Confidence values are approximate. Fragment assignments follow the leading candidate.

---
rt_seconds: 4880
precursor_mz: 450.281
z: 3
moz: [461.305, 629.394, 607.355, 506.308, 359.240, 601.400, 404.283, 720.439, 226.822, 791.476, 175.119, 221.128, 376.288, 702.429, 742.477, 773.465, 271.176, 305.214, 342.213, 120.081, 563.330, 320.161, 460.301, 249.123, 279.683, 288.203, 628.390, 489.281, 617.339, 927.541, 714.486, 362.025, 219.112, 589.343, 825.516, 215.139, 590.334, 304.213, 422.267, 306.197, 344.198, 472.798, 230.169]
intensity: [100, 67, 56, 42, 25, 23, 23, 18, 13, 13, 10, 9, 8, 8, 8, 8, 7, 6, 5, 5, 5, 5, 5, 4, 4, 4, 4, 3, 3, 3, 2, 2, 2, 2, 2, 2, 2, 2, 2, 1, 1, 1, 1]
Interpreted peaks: 175.12 y1, 288.20 y2, 359.24 y3, 506.31 y4, 607.36 y5, 720.44 y6, 791.48 y7, 404.28 b1, 461.31 b2, 629.39 b4, 742.48 b5, 271.18 y2-NH3, 342.21 y3-NH3, 489.28 y4-NH3, 589.34 y5-H2O, 590.33 y5-NH3, 702.43 y6-H2O, 773.47 y7-H2O, 927.54 y9-H2O, 825.52 b6-H2O, 376.29 a1, 601.40 a4, 714.49 a5, 215.14 LT internal, 219.11 FA internal, 221.13 TF-CO internal, 249.12 TF internal, 320.16 TFA internal, 120.08 Imm-F, 305.21 tag ion
Proposed peptides: {"[+304.2071]-VGPALTFALR": "confident, 99%"}
Modified residues: a TMTpro tag on the N-terminus; Elemental formula: C57[13C]7H106N14[15N]2O15; Calculated monoisotopic mass: 1347.8199 Da; Explained intensity: 91%; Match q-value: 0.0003

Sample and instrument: The digestion used trypsin. MS/MS acquired on Orbitrap Fusion Lumos.